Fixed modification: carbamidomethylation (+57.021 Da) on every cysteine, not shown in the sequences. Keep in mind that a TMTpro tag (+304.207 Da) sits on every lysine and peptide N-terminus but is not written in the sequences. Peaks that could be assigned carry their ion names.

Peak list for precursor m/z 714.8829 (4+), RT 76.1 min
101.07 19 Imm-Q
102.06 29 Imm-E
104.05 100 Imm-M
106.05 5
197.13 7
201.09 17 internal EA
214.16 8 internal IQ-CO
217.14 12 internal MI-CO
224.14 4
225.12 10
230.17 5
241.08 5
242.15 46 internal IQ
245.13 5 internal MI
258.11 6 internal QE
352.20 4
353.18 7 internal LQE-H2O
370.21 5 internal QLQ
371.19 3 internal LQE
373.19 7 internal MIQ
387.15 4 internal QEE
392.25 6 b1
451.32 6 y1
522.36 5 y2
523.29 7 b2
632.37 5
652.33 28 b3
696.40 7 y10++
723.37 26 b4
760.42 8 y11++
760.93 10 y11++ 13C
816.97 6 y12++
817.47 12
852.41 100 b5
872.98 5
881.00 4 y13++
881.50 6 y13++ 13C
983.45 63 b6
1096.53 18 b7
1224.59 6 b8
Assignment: SMEAEMIQLQEELAAAERAK, confident
Monoisotopic mass: 2855.5018 Da
Intensity explained: 90%
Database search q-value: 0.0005
Residues the ladder does not order: E11-R18

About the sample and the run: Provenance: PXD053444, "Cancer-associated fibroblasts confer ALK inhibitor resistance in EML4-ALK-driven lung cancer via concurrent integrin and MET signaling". The sample was obtained from Homo sapiens. Recorded for this sample: run type: fraction series; extract: whole proteome (no phospho-enrichment); tmt channels: vehicle (DMSO) or ALK inhibitor (AL1), monoculture or coculture with fibroblasts, 4 replicates each; fraction: 11. Protease for the digest: trypsin. For these measurements the instrument was Q Exactive and fragmentation was done by HCD.